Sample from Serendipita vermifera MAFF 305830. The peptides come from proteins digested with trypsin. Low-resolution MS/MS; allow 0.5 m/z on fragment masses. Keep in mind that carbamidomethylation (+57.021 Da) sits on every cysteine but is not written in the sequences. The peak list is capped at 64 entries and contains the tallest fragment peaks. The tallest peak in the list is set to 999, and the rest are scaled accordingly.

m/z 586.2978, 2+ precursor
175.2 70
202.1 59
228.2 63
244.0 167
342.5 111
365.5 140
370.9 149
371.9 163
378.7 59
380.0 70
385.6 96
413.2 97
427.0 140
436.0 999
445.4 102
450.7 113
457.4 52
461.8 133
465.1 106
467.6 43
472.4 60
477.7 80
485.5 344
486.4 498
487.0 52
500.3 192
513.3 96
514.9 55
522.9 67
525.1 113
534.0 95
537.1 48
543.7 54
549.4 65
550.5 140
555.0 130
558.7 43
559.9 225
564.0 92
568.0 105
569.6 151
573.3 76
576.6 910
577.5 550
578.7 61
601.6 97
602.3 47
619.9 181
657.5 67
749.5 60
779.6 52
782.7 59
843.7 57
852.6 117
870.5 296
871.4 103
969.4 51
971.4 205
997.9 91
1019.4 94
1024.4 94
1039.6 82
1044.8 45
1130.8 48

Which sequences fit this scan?
SITPTATGMHR
Assignment confidence: good, 95%
Competing matches: -

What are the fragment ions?
y1	175.2
y8++	436.0
a5	472.4
y9++	486.4
y4 or b5	500.3
y10-H2O++	534.0
y8	870.5
y8 13C	871.4
y9	971.4

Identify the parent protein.
FAD-binding domain-containing protein (M408DRAFT_331526, A0A0C2WEH0), residues 136 to 146.

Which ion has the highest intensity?
m/z: 436.0 | Ion: y8++ | Description: the last 8 residues (PTATGMHR), charge 2+